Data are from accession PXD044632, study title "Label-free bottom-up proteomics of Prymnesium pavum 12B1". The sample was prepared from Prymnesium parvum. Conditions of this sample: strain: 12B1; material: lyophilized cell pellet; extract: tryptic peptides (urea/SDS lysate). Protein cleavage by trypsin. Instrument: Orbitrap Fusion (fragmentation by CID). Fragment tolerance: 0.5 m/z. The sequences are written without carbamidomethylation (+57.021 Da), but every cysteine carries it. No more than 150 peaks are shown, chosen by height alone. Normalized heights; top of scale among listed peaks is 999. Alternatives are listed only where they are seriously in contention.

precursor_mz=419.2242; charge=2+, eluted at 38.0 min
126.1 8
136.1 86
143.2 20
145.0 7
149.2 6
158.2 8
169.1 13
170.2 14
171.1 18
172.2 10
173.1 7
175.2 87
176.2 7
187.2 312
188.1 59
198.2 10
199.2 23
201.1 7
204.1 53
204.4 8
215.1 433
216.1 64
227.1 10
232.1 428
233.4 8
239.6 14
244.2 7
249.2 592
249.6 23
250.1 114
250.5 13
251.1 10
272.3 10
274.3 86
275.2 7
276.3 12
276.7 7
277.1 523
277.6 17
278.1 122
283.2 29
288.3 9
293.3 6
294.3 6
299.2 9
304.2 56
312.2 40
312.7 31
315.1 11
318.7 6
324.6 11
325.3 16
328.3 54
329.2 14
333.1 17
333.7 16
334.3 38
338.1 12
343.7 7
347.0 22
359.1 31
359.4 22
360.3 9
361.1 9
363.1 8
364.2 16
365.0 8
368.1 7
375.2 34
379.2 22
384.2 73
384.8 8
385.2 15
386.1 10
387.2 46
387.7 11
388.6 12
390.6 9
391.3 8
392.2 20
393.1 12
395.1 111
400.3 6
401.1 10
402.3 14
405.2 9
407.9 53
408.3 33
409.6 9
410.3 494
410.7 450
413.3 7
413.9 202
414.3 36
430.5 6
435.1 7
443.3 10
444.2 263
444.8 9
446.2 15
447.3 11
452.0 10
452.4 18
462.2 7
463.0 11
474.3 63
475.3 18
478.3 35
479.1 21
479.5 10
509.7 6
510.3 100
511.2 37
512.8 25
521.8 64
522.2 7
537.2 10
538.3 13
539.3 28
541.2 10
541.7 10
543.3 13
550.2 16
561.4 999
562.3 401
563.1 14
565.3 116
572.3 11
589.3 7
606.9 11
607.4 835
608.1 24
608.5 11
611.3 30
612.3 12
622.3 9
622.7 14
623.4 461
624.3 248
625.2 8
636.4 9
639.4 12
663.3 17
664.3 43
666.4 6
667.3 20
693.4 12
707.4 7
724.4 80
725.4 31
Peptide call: LYSDAIR
Conf.: 90%
Modifications: none | Theoretical neutral mass: 836.4392 Da | Error: -6.4 ppm
What each peak is:
- 175.2: y1
- 359.4: y3
- 474.3: y4
- 561.4: y5
- 724.4: y6
- 277.1: b2
- 249.2: a2
- 410.3: precursor-H2O 2+
- 136.1: immonium Y
- 475.3: y4 13C
- 562.3: y5 13C
- 725.4: y6 13C